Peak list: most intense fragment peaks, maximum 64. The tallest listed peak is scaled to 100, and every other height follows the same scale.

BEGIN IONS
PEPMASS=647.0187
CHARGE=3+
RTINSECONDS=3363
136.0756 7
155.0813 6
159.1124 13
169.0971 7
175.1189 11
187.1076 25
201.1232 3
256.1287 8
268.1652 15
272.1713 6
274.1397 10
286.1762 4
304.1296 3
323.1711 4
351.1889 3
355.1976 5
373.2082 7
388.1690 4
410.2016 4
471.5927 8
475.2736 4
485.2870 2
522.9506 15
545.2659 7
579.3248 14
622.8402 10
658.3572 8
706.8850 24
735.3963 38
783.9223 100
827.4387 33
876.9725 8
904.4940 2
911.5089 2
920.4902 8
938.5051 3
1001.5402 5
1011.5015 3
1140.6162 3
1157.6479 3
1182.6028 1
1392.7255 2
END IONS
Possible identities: {"VSVSPGPASPFVLPEGSRR": "99%"}
PTMs: none
Monoisotopic mass: 1938.0323 Da
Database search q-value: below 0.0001
Protein: tRNA pseudouridine synthase-like 1 (Pusl1, A2ADA5)
Location: 198-216
Protein's organism: Mus musculus
Observed mass: 1938.034 Da
Peak labels: 175.1189 = y1; 475.2736 = y4; 351.1889 = y6^2; 1157.6479 = y10; 579.3248 = y10^2; 622.8402 = y11^2; 658.3572 = y12^2; 706.8850 = y13^2; 735.3963 = y14^2; 783.9223 = y15^2; 827.4387 = y16^2; 876.9725 = y17^2; 920.4902 = y18^2; 187.1076 = b2; 286.1762 = b3; 373.2082 = b4; 1140.6162 = y10-NH3; 169.0971 = b2-H2O; 268.1652 = b3-H2O; 355.1976 = b4-H2O; 159.1124 = a2; 155.0813 = internal PG; 256.1287 = internal PAS; 274.1397 = internal SVS; 323.1711 = internal PGPA; 410.2016 = internal PGPAS

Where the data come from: In terms of species, the sample is from Mus musculus. Conditions of this sample: material: nuclear extract; extract: GFP-trap immunoprecipitate. Digestion enzyme: trypsin. Fragmentation was carried out by HCD, with Q Exactive HF-X as the instrument.